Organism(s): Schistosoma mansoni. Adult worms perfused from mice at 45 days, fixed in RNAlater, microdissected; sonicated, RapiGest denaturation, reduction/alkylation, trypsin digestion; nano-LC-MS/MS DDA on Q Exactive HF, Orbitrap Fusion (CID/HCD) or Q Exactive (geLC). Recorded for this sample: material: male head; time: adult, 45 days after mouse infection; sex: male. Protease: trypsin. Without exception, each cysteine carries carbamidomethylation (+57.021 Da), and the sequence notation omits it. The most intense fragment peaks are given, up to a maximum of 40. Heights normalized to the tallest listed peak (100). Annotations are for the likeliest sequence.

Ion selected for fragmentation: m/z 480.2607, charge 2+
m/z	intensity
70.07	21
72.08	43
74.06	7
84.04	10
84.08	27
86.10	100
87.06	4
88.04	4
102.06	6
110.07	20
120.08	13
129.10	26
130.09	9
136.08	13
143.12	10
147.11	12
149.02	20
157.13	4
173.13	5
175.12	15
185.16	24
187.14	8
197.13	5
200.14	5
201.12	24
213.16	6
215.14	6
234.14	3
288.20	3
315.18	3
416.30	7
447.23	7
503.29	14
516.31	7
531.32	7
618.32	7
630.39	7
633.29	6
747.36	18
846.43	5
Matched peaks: 175.12 y1 +R; 503.29 y5; 618.32 y6 +D; 747.36 y7 +E; 846.43 y8 +V; 213.16 b2 +IV; 185.16 a2; 72.08 immonium V; 84.04 immonium E-H2O; 86.10 immonium L/I; 88.04 immonium D; 102.06 immonium E
Best match: IVEDSGLAR, confident
Chemical formula: C40H70N12O15; Share of listed intensity explained: 46%; Precursor neutral mass: 958.507 Da; Order not fixed by the main ion series: S5-A8